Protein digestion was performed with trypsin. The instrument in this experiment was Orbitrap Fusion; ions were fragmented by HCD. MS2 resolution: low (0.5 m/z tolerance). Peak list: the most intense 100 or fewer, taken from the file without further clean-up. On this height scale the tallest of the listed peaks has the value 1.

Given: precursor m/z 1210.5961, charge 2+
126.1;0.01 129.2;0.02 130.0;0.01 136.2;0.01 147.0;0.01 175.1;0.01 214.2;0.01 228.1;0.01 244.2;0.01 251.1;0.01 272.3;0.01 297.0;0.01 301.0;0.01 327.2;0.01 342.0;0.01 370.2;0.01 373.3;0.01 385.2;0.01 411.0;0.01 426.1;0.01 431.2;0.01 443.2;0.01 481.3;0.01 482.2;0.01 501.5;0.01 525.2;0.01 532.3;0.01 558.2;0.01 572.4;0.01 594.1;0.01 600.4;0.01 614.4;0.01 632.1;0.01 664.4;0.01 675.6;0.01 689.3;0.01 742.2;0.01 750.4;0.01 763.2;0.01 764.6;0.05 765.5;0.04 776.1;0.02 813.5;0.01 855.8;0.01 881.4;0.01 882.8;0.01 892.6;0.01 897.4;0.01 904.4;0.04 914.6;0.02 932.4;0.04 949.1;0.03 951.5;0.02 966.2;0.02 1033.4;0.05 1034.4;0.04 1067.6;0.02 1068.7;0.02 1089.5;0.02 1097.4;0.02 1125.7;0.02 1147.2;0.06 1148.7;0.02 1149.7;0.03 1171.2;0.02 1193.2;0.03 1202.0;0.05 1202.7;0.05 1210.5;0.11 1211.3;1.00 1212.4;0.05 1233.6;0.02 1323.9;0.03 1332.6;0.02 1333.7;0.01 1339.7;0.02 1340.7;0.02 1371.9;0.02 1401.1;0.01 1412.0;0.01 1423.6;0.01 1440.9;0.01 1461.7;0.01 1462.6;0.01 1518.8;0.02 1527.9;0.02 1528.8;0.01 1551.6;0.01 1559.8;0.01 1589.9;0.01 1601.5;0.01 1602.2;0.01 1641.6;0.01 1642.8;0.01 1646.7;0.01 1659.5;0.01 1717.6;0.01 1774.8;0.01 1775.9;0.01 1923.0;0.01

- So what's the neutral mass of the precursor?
  2419.178 Da, obtained as 2 × (m/z − 1.00728).

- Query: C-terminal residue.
  Lysine [K].

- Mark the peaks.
  1033.4: y9 | 1034.4: y9 M+1 | 1332.6: y12 | 1125.7: y23++ | 1518.8: y14 | 1097.4: y22++ | 129.2: y1-H2O | 1233.6: y11 | 1589.9: y15 | 1333.7: y12 M+1 | 813.5: b10-H2O | 1774.8: y18 | 750.4: y6 | 742.2: b9-H2O | 481.3: b6-H2O | 431.2: y3 | 1461.7: y13 | 228.1: b3 | 342.0: a5 | 370.2: b5 | 147.0: y1 | 1775.9: y18 M+1 | 1717.6: y17

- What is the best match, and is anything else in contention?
  GLGAAEFGGAAGEVEAPGETFAQRK (confidence 0.99)

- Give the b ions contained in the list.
  b3 and b5.